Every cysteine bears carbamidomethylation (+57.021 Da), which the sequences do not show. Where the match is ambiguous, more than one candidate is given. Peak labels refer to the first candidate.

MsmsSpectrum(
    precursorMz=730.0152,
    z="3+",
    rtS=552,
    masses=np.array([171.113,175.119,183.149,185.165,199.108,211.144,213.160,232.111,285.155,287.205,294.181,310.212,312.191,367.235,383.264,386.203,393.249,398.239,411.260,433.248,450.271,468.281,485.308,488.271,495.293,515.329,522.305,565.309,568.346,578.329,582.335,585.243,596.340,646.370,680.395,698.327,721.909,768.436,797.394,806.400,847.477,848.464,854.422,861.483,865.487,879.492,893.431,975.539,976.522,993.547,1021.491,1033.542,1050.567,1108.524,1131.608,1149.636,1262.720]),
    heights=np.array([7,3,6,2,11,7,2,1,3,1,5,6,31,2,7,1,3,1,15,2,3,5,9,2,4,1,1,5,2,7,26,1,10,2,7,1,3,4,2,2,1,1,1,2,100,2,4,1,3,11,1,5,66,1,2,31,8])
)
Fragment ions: 893.43 (y7) | 175.12 (y1) | 806.40 (y6) | 797.39 (b7) | 646.37 (y5) | 515.33 (y4) | 698.33 (b6) | 1021.49 (y9) | 1108.52 (y10) | 232.11 (a2) | 854.42 (b8) | 585.24 (b5)
Top candidate: CVTSHIVGPESGASCMVQIR
Assignment confidence: probable, 90%
PTMs: only the fixed ones | Calculated monoisotopic mass: 2187.0235 Da | Error: +0.1 ppm | Cleavages seen: 11 of 19 | Observed mass: 2187.024 Da | Stretches of unproven order: C1-H5, P9-E10, G12-A13, V17-I19

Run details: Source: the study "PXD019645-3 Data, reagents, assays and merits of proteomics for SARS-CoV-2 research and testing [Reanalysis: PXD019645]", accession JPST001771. The study provides deep proteomes of cell line models used in SARS-CoV-2 research (Calu-3, Caco-2, ACE2-transfected A549, Vero E6) and follows proteome changes upon SARS-CoV-2 infection of Vero E6 cells. It also builds spectral libraries for DIA and PRM assays of viral proteins. Recorded for this sample: material: cells. Protease: trypsin. MS instrument: Orbitrap Fusion Lumos.